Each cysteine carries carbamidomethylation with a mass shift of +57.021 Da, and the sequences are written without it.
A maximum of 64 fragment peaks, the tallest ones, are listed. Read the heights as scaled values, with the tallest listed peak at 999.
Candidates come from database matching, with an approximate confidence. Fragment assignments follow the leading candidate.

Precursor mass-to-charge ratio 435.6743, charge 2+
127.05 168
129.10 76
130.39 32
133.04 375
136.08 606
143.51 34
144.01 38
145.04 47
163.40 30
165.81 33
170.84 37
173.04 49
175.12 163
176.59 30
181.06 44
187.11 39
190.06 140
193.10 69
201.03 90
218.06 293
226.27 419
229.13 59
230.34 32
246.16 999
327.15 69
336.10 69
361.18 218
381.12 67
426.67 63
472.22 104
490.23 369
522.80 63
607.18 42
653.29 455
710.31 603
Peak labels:
175.12 y1+
246.16 y2+
361.18 y3+
490.23 y4+
653.29 y5+
327.15 y5++
710.31 y6+
218.06 b2+
381.12 b3+
229.13 y2-NH3+
472.22 y4-H2O+
607.18 b5-H2O+
133.04 a1+
190.06 a2+
426.67 parent-H2O++
136.08 imm. Y
Candidates:
  CGYEDAR, 0.99
Modifications: only the fixed ones; Chemical formula: C34H51N11O14S; Theoretical neutral mass: 869.3338 Da; Error: +0.3 ppm; Backbone bonds with an ion: 6 of 6; Protein's organism: Chlamydomonas reinhardtii

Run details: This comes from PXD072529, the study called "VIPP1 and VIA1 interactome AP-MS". Organisms in this study: Synechocystis sp. PCC 6803 and Chlamydomonas reinhardtii. The protein sample was treated with trypsin for digestion. The spectra were recorded with HCD fragmentation.